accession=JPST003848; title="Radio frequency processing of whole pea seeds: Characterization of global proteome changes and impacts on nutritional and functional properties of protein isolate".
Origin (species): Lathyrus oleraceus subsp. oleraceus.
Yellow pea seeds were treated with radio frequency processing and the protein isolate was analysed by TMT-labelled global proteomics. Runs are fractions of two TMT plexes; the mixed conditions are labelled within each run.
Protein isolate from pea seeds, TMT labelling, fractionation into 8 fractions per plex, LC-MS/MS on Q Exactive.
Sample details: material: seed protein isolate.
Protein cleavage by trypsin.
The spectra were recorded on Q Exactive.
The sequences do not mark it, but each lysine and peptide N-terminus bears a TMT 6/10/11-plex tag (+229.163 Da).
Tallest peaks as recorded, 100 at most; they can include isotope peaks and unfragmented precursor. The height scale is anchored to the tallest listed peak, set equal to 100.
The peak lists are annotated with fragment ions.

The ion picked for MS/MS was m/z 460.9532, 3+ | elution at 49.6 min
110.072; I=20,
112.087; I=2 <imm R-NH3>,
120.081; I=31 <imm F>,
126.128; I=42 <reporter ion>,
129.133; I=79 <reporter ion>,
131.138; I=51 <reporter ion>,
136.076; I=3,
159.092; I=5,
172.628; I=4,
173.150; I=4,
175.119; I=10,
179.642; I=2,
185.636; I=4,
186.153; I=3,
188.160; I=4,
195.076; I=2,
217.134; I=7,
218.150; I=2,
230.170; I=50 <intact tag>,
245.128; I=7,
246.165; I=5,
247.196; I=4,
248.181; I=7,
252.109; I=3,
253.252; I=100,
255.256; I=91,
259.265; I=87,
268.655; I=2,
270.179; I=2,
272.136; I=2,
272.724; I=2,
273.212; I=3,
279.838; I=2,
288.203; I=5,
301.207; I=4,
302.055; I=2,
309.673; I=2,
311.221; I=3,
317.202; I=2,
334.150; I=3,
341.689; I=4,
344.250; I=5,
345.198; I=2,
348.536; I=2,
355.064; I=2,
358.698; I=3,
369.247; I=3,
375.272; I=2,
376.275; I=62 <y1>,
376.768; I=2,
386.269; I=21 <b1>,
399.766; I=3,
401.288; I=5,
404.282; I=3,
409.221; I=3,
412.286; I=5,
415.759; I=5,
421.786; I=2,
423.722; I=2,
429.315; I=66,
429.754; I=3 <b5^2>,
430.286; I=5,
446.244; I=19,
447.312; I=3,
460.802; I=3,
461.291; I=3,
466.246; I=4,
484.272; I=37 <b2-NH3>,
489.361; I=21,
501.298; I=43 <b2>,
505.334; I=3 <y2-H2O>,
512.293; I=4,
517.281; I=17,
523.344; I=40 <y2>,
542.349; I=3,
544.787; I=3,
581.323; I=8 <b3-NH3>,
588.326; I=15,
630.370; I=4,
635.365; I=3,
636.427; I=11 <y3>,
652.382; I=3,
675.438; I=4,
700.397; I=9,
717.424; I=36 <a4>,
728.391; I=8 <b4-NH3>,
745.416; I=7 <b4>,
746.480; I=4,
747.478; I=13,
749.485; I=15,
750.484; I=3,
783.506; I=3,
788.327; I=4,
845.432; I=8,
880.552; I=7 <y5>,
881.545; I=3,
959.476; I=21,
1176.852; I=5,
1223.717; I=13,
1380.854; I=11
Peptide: RN[+0.9840]PFLFK
Estimated probability: 99%
Alternatives: none close
Calculated monoisotopic mass: 1379.8331 Da | Precursor mass error: +3.4 ppm | Bonds covered: 5 of 6 | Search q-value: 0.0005 | Observed mass: 1379.838 Da